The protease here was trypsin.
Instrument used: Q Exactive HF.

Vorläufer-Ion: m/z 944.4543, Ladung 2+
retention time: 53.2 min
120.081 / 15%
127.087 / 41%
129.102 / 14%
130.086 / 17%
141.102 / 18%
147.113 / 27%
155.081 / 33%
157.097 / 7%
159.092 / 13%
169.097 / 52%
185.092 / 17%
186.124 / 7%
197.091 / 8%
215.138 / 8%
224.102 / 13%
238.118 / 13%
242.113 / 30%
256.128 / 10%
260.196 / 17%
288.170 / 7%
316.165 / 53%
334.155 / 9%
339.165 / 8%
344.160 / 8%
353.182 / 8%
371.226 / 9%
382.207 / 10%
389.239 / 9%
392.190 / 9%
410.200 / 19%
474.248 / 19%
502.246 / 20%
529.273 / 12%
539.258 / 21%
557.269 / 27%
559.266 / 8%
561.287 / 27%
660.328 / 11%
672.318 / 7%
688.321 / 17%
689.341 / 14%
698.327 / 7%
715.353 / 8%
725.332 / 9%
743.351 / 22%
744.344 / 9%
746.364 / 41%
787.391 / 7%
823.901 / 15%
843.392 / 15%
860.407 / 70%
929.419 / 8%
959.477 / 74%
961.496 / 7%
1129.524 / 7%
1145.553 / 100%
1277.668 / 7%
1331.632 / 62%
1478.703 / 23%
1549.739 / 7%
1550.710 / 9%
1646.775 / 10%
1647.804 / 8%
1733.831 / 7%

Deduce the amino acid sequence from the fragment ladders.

From precursor m/z 944.4543 and charge 2+, the neutral mass comes to 1886.894 Da.

Series: y; read from: C-terminus; start: water plus a proton (19.018):
y1 147.113: +128.095 = K
y2 260.196: +113.083 = L/I
y3 389.239: +129.043 = E
y5 561.287: +172.048 = maybe D + G; order not shown
y6 689.341: +128.054 = Q
y7 746.364: +57.023 = G
y8 860.407: +114.043 = N
y9 959.477: +99.070 = V
y10 1145.553: +186.076 = W
y11 1331.632: +186.079 = W
y12 1478.703: +147.071 = F
y13 1549.739: +71.036 = A
y14 1646.775: +97.036 = P
Going from the last y ion to the whole peptide (MH+): 241.13 = maybe L/I + Q; order not shown

b series, read from the N-terminus, starting from a proton (1.007):
b2 155.081: +154.074 = maybe G + P; order not shown
b3 242.113: +87.032 = S
b4 339.165: +97.052 = P
b5 410.200: +71.035 = A
b6 557.269: +147.069 = F
b7 743.351: +186.082 = W
b8 929.419: +186.068 = W

That gives [gap 154.074]SPAFWWVNGQ[gap 172.048]ELK; these steps do not settle the rest. Any L could be I.

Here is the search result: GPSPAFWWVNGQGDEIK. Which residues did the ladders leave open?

- GP: calculated 154.074, observed 154.074
- GD: calculated 172.048, observed 172.048
Peptide mass: 1886.895 Da (calculated).

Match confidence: 99%
Fragment ions:
imm. F: 120.081
a2: 127.087
y1-18: 129.102
y1-17: 130.086
int. PA-28: 141.102
y1: 147.113
b2: 155.081
int. PS-28: 157.097
imm. W: 159.092
int. PA: 169.097
int. PS: 185.092
b3-18: 224.102
int. SPA-18: 238.118
b3: 242.113
int. SPA: 256.128
y2: 260.196
int. PAF: 316.165
int. FW: 334.155
b4: 339.165
int. PSPA: 353.182
y3-18: 371.226
a5: 382.207
y3: 389.239
b5-18: 392.190
b5: 410.200
int. PAFW: 502.246
a6: 529.273
b6-18: 539.258
b6: 557.269
y5: 561.287
y6-17: 672.318
int. PAFWW: 688.321
y6: 689.341
a7: 715.353
b7-18: 725.332
b7: 743.351
y7: 746.364
int. PAFWWV: 787.391
y14^2: 823.901
y8-17: 843.392
y8: 860.407
b8: 929.419
y9: 959.477
y10: 1145.553
y11: 1331.632
y12: 1478.703
y13: 1549.739
y14: 1646.775
y15: 1733.831